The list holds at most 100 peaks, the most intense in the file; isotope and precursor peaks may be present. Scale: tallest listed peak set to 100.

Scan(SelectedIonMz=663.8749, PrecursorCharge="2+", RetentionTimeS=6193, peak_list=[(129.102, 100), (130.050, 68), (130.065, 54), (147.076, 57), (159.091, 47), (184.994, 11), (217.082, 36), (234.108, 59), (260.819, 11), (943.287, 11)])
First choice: KLPGLEVLGWSQ [0.60]
Peak identities: 130.050 -> y1-NH3 | 147.076 -> y1 | 159.091 -> immonium W | 217.082 -> y2-NH3 | 234.108 -> y2

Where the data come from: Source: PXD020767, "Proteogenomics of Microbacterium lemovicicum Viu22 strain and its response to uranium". Material from Microbacterium sp. LEw-1055 was analysed. The protease used was trypsin. Instrument | Q Exactive HF.